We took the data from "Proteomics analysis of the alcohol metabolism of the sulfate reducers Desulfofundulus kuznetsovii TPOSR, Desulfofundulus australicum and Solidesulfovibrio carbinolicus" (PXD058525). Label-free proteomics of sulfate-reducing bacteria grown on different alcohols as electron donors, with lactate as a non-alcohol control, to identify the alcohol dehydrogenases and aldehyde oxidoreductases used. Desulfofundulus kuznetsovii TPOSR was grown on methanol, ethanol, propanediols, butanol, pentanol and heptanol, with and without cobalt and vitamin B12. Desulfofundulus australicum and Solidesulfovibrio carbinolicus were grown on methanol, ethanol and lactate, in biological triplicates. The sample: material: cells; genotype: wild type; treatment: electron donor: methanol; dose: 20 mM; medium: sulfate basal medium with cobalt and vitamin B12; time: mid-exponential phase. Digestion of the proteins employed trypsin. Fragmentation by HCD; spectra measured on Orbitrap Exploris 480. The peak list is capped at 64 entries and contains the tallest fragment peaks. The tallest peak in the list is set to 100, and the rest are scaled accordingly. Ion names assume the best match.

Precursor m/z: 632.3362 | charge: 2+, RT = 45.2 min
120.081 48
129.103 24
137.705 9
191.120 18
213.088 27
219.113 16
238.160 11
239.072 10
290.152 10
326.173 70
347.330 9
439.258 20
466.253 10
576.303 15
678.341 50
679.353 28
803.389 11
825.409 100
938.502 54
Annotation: 120.081: immonium F, 213.088: b2+, 326.173: b3+, 439.258: b4+, 678.341: y6+, 825.409: y7+, 938.502: y8+
Top hit: DPLLFFGAMPR [90%]
PTMs: none
Elemental formula: C60H90N14O14S
Theoretical neutral mass: 1262.6482 Da
Precursor error: +7.7 ppm
Bonds covered: 4 of 10
Protein: Sirohydrochlorin cobaltochelatase (C3Y92_00325, A0A4P6HL26)
Residues: 169-179
Observed mass: 1262.658 Da
Order taken from the database: D1-P2, F6-R11